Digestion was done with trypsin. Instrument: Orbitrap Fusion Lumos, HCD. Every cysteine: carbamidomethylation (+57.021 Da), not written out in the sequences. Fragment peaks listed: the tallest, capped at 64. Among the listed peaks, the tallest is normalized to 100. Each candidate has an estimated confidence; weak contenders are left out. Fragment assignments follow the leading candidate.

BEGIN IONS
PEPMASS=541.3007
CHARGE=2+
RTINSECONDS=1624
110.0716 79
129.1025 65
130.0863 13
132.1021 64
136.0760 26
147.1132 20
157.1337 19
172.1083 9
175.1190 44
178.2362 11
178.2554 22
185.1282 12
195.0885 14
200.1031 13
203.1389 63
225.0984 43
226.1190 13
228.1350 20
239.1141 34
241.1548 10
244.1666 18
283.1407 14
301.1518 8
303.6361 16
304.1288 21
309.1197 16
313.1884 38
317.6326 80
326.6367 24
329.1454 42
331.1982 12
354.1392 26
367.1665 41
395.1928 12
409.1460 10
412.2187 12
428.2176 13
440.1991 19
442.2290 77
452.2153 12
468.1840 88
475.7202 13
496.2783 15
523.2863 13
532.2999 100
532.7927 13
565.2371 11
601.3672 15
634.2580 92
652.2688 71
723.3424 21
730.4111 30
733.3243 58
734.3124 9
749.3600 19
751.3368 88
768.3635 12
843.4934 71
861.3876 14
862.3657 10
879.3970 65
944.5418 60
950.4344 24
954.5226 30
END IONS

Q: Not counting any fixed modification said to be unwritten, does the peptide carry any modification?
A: No reportable modification.

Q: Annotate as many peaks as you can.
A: 110.07 -> Imm-H | 175.12 -> y1 | 239.11 -> b2 | 532.30 -> p-18(2+) | 532.79 -> p-17(2+) | 601.37 -> y5 | 730.41 -> y6 | 843.49 -> y7 | 944.54 -> y8

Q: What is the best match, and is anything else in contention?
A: HTIEVIVDR - 90%